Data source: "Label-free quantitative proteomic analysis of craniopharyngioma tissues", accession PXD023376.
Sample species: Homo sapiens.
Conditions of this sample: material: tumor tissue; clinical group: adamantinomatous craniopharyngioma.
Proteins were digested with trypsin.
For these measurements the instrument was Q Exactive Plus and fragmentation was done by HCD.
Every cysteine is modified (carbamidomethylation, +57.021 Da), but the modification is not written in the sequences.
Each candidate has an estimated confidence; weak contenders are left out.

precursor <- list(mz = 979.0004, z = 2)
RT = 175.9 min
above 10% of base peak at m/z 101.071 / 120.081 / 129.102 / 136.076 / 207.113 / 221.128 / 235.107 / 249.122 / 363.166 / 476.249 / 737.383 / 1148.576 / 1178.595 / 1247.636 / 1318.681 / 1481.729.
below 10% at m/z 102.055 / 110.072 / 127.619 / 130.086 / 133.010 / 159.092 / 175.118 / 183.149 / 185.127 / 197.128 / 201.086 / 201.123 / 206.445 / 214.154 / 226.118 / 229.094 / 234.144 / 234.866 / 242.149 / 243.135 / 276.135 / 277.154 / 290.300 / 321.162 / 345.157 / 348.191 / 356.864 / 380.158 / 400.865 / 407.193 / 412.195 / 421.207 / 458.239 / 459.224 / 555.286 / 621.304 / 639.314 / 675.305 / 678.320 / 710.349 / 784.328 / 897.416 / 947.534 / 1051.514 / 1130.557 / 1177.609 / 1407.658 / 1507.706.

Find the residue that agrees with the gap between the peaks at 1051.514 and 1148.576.
Gap of 97.062 observed, consistent with residue mass 97.053 for proline (P).

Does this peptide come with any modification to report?
None to report.

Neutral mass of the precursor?
1955.986 Da, from (m/z − 1.00728) × 2.

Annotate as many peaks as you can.
1148.576 y10+, 363.166 b3+, 101.071 imm(Q), 120.081 imm(F), 1247.636 y11+, 1318.681 y12+, 136.076 imm(Y), 737.383 y7+, 207.113 a2+, 129.102 y1-H2O+, 235.107 b2+, 1481.729 y13+, 476.249 b4+, 710.349 b6+, 458.239 b4-H2O+, 459.224 b4-NH3+, 276.135 FQ internal, 348.191 IYA internal, 1130.557 y10-H2O+, 159.092 imm(W), 1051.514 y9+, 621.304 b5-H2O+, 345.157 b3-H2O+, 639.314 b5+, 242.149 QI internal, 234.144 y2+, 412.195 PWQ internal, 197.128 VP internal, 201.123 LS internal, 214.154 QI-CO internal, 277.154 IY internal, 130.086 y1-NH3+

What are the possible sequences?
{"SFQIYAVPWQGTMTLSK": "99%"}

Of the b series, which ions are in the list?
b2, b3, b4, b5 and b6.

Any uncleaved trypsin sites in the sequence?
None were missed.

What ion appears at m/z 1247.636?
The signal at m/z 1247.636 is annotated y11+: the last 11 residues (VPWQGTMTLSK), charge 1+.

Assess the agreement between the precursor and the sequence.
The expected m/z is 978.9980, making the error +2.4 ppm.